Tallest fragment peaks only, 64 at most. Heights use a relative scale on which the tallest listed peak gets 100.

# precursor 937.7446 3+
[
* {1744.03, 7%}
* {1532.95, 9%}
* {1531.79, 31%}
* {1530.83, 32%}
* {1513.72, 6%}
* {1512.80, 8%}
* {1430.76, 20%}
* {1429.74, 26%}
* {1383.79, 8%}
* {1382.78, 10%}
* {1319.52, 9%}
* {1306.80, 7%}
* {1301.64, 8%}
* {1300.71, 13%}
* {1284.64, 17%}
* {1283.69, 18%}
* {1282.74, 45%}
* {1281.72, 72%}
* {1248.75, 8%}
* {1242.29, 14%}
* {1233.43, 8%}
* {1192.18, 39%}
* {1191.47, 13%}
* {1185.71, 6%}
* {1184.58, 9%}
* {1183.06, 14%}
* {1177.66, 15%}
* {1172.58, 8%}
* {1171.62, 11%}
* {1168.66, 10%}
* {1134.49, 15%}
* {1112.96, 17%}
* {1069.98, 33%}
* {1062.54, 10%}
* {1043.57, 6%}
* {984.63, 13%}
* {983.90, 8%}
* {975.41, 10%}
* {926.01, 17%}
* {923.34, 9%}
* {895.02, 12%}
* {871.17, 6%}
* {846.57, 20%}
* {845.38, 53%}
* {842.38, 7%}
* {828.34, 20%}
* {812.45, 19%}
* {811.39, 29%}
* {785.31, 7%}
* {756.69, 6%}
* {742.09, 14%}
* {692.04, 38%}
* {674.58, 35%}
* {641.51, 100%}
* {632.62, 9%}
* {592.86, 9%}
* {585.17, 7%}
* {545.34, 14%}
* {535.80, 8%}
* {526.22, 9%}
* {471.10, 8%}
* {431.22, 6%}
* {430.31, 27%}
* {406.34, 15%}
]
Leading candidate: [+42.0106]-SAEEETRPTQEETPDEEHEDLAAR - 99%
Intensity explained: 70%; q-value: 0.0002; Taxon: Paratrimastix pyriformis; Neutral mass: 2810.212 Da
Matched peaks:
y7^2: 406.34
y4: 430.31
y4 isotope: 431.22
y8^2: 471.10
y5: 545.34
y10^2: 592.86
y11^2: 641.51
y6: 674.58
y12^2: 692.04
y20^3: 785.31
y7: 811.39
y7 isotope: 812.45
y21^3 or b7-17: 828.34
b7: 845.38
b7 isotope: 846.57
y22^3: 871.17
y23^3: 895.02
y17^2: 983.90
b9: 1043.57
y19^2: 1112.96
b10: 1171.62
b10 isotope: 1172.58
y10: 1184.58
y10 isotope: 1185.71
b20^2: 1191.47
y11: 1281.72
y11 isotope: 1282.74
b11: 1300.71
b11 isotope: 1301.64
b23^2: 1319.52
y12: 1382.78
y12 isotope: 1383.79
b12: 1429.74
b12 isotope: 1430.76
b13-18: 1512.80
b13: 1530.83
b13 isotope: 1531.79

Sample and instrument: organism=Paratrimastix pyriformis. Protease: trypsin. The measurements used Orbitrap Fusion as the mass spectrometer and CID for fragmentation. Fragment tolerance: 0.5 m/z.